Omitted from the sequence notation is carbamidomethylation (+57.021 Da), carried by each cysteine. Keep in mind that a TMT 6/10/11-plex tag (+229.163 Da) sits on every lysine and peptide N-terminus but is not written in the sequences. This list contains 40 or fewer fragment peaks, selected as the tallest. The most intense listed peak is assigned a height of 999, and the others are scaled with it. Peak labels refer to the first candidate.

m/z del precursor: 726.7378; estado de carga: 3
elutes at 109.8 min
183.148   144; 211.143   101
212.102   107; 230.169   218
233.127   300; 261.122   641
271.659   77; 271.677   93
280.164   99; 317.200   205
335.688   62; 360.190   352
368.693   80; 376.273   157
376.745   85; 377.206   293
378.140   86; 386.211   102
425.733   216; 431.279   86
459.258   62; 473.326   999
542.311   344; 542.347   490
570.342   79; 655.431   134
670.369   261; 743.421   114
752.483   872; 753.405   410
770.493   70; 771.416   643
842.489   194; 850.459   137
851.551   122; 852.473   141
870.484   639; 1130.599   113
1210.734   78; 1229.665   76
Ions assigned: 376.273 -> y1+, 473.326 -> y2+, 753.405 -> y4+, 377.206 -> y4++, 850.459 -> y5+, 425.733 -> y5++, 317.200 -> b1+, 542.311 -> b3+, 670.369 -> b4+, 771.416 -> b5+, 870.484 -> b6+, 1130.599 -> b8+, 1229.665 -> b9+, 542.347 -> y3-H3PO4+, 271.677 -> y3-H3PO4++, 655.431 -> y4-H3PO4+, 368.693 -> y4-NH3++, 752.483 -> y5-H3PO4+, 376.745 -> y5-H3PO4++, 851.551 -> y6-H3PO4+, 1210.734 -> y9-H3PO4+, 852.473 -> b6-H2O+, 743.421 -> a5+, 842.489 -> a6+, 183.148 -> int PL-CO, 211.143 -> int PL, 233.127 -> int PY-CO, 261.122 -> int PY, 360.190 -> int VPY, 378.140 -> int PLS[+79.9663], 459.258 -> int VPYV, 230.169 -> tag ion
Ranked matches:
  SPQQTVPYVVPLS[+79.9663]PK, 0.99
PTMs: phosphorylation on S13 | Chemical formula: C92[13C]8H163N20[15N]2O29P | Precursor mass error: +0.6 ppm | Backbone bonds with an ion: 11 of 14 | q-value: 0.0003 | Organism: Homo sapiens | Order not fixed by the main ion series: P2-Q3, P7-Y8, L12-S13

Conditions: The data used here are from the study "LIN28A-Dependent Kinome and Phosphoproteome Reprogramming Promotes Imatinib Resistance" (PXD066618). Taxonomy: Homo sapiens. Sample details: material: cells; medium: IMDM with GlutaMAX and 10% fetal bovine serum; extract: pSer/pThr phosphopeptides (Ti4+-IMAC). Cleavage enzyme: trypsin. Instrument = Q Exactive Plus; fragmentation = HCD.